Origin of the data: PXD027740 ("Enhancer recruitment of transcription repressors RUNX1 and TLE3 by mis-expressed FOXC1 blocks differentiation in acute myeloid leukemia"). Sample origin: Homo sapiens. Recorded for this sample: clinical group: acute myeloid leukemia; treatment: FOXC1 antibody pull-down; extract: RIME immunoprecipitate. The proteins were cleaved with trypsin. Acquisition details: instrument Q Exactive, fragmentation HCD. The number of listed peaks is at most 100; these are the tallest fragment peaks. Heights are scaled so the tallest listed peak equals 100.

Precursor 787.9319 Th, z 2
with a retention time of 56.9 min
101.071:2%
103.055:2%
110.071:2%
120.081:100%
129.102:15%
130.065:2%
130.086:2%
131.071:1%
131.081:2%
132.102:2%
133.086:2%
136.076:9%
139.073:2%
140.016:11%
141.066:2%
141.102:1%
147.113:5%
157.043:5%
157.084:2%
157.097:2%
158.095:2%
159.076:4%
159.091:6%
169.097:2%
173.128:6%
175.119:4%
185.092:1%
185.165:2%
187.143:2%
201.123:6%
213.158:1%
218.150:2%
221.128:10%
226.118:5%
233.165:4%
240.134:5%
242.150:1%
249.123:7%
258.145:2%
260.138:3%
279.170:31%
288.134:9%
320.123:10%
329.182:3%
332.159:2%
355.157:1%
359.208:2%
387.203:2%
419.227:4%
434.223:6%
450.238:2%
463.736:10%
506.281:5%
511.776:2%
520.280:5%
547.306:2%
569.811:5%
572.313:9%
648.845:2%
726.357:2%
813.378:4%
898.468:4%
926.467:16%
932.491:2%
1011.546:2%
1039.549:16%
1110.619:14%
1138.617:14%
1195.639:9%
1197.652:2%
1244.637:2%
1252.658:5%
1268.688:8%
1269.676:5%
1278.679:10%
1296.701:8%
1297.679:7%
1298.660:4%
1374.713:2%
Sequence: LSGSARPQELVGTFI (99%)
Bonds covered: 9 of 14; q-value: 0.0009; Protein match: Protein transport protein Sec16A (SEC16A, O15027); Organism: Homo sapiens; Neutral mass: 1573.849 Da; Cleavage: one end was not made by the enzyme; Residues the ladder does not order: L1-S2, S4-R6, P7-E9
Peak labels: 132.102 [y1 +I], 279.170 [y2 +F], 1374.713 [y13], 201.123 [b2 +LS], 258.145 [b3 +G], 572.313 [b6 +SAR], 926.467 [b9 +PQE], 463.736 [b9 2+], 1039.549 [b10 +L], 520.280 [b10 2+], 1138.617 [b11 +V], 569.811 [b11 2+], 1195.639 [b12 +G], 1296.701 [b13 +T], 648.845 [b13 2+], 419.227 [y4-H2O], 240.134 [b3-H2O], 1278.679 [b13-H2O], 173.128 [a2], 898.468 [a9], 1110.619 [a11], 1268.688 [a13], 129.102 [internal VG-CO], 131.081 [internal SA-CO], 141.066 [internal SA-H2O], 157.097 [internal VG], 159.076 [internal SA], 185.165 [internal LV-CO], 213.158 [internal LV], 221.128 [internal TF-CO], 226.118 [internal PQ], 249.123 [internal TF], 355.157 [internal PQE], 101.071 [Imm-Q], 120.081 [Imm-F]